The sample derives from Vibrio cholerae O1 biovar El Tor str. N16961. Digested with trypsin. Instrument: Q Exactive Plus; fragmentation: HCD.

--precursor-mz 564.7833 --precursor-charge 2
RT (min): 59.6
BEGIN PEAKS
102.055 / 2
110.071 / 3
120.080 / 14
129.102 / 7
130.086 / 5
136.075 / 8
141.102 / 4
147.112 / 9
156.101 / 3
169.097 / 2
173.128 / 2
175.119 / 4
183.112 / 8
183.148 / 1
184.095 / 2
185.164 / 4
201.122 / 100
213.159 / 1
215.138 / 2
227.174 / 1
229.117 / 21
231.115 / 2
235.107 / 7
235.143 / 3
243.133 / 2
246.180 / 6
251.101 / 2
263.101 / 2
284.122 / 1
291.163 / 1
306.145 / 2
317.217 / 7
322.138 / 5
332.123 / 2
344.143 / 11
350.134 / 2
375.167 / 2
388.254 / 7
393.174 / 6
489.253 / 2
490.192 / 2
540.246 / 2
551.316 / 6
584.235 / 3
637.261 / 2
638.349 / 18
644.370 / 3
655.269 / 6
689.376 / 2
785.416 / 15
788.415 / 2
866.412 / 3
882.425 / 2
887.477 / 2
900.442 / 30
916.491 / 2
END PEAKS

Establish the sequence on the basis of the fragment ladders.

The 2+ precursor at m/z 564.7833 corresponds to a neutral mass of 1127.552 Da.

From a start of water plus a proton (19.018), the y ions read from the C-terminal end:
y1 147.112: +128.094 = K
y2 246.180: +99.068 = V
y3 317.217: +71.037 = A
y4 388.254: +71.037 = A
y5 551.316: +163.062 = Y
y6 638.349: +87.033 = S
y7 785.416: +147.067 = F
y8 900.442: +115.026 = D
What remains between the final y ion and the whole peptide (MH+)? 228.12 = a gap, perhaps D + L/I, or E + V

Series: b; read from: N-terminus; start: a proton (1.007):
b2 229.117: +228.110 = a gap, perhaps D + L/I, or E + V, or M + P
b3 344.143: +115.026 = D

From these steps alone: [228.110 Da]DFSYAAVK.

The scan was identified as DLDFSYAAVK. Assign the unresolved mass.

228.110: DL, 228.111 by calculation
Whole peptide: calculated 1127.550 Da, measured 1127.552.

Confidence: secure, 99%
Peak annotations:
- imm. F, 120.080
- y1-H2O, 129.102
- y1-NH3, 130.086
- imm. Y, 136.075
- y1, 147.112
- a2, 201.122
- b2, 229.117
- internal-FS, 235.107
- y2, 246.180
- internal-SY, 251.101
- internal-DF, 263.101
- internal-YAA, 306.145
- y3, 317.217
- internal-SYA, 322.138
- internal-DFS-H2O, 332.123
- b3, 344.143
- internal-DFS, 350.134
- y4, 388.254
- internal-SYAA, 393.174
- y5, 551.316
- y6, 638.349
- y7, 785.416
- y8-H2O, 882.425
- y8, 900.442